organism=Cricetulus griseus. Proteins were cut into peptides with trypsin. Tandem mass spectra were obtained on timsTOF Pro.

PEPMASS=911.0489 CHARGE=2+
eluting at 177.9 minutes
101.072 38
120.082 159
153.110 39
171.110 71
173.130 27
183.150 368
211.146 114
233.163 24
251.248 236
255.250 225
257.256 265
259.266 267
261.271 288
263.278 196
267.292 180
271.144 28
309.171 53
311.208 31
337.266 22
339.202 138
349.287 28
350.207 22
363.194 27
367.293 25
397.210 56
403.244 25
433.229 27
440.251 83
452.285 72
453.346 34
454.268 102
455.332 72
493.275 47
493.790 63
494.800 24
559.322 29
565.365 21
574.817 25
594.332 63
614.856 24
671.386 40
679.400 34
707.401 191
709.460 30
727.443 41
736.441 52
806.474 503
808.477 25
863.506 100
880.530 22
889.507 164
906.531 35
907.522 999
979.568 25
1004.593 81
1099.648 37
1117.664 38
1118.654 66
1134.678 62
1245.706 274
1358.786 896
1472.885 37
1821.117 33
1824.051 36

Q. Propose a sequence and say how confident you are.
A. [+304.2071]-GMTLVTPLQLLLFA (prob. 0.99)

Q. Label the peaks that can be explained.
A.
101.072 → Q immonium
120.082 → F immonium
339.202 → internal PLQ
350.207 → y3
440.251 → internal TPLQ
452.285 → internal PLQL
493.275 → b2
565.365 → internal PLQLL
594.332 → b3
707.401 → b4
806.474 → b5
889.507 → b6-H2O
907.522 → b6
1004.593 → b7
1099.648 → b8-H2O
1117.664 → b8
1245.706 → b9
1358.786 → b10

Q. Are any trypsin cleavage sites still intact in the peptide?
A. No.